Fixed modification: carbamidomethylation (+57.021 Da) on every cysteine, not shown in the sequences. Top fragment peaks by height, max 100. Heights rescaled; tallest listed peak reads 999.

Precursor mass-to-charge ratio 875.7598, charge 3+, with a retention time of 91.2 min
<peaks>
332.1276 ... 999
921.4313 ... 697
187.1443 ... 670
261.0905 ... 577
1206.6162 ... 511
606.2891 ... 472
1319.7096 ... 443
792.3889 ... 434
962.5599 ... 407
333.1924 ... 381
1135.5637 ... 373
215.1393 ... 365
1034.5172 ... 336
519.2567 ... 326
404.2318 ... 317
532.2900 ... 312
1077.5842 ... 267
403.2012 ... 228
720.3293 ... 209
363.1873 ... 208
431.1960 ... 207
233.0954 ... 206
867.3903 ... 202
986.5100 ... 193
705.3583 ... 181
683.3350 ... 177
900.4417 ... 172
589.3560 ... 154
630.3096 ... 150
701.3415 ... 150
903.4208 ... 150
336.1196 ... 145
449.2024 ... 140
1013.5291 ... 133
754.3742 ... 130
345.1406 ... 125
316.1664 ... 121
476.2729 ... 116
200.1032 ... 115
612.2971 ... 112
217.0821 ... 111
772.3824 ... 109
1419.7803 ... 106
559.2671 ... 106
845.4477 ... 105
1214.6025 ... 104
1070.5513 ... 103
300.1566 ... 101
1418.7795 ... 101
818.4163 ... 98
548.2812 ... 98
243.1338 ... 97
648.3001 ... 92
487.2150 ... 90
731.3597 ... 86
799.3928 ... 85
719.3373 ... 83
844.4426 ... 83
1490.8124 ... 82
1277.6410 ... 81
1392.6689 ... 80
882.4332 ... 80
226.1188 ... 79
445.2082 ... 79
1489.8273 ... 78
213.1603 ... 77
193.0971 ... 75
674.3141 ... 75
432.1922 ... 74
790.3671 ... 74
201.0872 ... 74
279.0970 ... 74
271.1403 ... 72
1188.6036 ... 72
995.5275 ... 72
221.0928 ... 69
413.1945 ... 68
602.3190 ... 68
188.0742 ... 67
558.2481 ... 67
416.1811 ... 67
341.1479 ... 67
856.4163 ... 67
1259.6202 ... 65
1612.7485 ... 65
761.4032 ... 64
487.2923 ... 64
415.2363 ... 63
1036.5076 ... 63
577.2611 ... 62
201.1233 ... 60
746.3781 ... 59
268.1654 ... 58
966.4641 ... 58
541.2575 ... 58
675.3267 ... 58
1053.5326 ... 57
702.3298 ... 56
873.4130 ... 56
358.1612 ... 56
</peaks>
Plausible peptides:
  TISEQAAAQLGYDAATIESVSN[Deamidated]AWK - 0.99
Mods: deamidation on N22 | Chemical formula: C114H177N29O42 | Theoretical neutral mass: 2624.2606 Da | Precursor mass error: -1.1 ppm | Intensity explained: 48% | Protein: Matrix-associated zinc metalloprotease FibA (fibA, Q1CZD2) | Protein's organism: Myxococcus xanthus | Stretches of unproven order: T1-I2, S3-Q5, W24-K25
Peaks accounted for:
| m/z | ion |
|---|---|
| 333.1924 | y2 |
| 404.2318 | y3 |
| 519.2567 | y4 |
| 606.2891 | y5 |
| 705.3583 | y6 |
| 792.3889 | y7 |
| 921.4313 | y8 |
| 1034.5172 | y9 |
| 1135.5637 | y10 |
| 1277.6410 | y12 |
| 1392.6689 | y13 |
| 1612.7485 | y15 |
| 215.1393 | b2 |
| 559.2671 | b5 |
| 630.3096 | b6 |
| 701.3415 | b7 |
| 772.3824 | b8 |
| 900.4417 | b9 |
| 1013.5291 | b10 |
| 1070.5513 | b11 |
| 316.1664 | y2-NH3 |
| 903.4208 | y8-H2O |
| 1259.6202 | y12-H2O |
| 541.2575 | b5-H2O |
| 612.2971 | b6-H2O |
| 683.3350 | b7-H2O |
| 754.3742 | b8-H2O |
| 882.4332 | b9-H2O |
| 187.1443 | a2 |
| 602.3190 | a6 |
| 193.0971 | internal GY-CO |
| 200.1032 | internal QA |
| 201.1233 | internal IS |
| 217.0821 | internal SE |
| 221.0928 | internal GY |
| 243.1338 | internal IE |
| 271.1403 | internal QAA |
| 279.0970 | internal YD |
| 336.1196 | internal GYD |
| 345.1406 | internal SEQ |
| 416.1811 | internal SEQA |
| 449.2024 | internal LGYD |

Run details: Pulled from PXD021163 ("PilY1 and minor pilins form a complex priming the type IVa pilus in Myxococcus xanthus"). This one is from Myxococcus xanthus DK 1622. Conditions of this sample: strain: DK1622 derivative. The peptides result from digestion with trypsin. Instrument for these spectra: Q Exactive.